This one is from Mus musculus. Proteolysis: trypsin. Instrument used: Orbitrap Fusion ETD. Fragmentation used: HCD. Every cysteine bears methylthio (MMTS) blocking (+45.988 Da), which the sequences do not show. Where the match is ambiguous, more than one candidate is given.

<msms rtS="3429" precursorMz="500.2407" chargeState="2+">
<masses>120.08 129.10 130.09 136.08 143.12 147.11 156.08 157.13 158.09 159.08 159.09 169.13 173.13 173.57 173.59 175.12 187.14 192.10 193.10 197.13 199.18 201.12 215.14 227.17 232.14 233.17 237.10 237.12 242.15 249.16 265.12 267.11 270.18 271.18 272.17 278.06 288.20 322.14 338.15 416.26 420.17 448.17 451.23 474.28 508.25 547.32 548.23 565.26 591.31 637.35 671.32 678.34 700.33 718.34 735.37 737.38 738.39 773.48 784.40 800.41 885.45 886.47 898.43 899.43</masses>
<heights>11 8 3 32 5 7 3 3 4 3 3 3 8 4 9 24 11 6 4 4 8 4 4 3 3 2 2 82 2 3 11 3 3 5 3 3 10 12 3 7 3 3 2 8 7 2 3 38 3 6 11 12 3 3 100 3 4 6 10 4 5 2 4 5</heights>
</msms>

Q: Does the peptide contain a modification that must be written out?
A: The answer is no.

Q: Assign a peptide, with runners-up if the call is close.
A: {"TYGICGAIR": "near certain"}

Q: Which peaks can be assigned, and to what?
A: 175.12 [y1], 288.20 [y2], 416.26 [y4], 565.26 [y5], 678.34 [y6], 735.37 [y7], 898.43 [y8], 265.12 [b2], 322.14 [b3], 158.09 [y1-NH3], 271.18 [y2-NH3], 548.23 [y5-NH3], 718.34 [y7-NH3], 237.12 [a2], 242.15 [internal-GAI], 278.06 [internal-CGA], 136.08 [imm Y], 899.43 [y8 13C]

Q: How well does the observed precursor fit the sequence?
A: From the calculated m/z, 500.2412, an error of -0.9 ppm follows.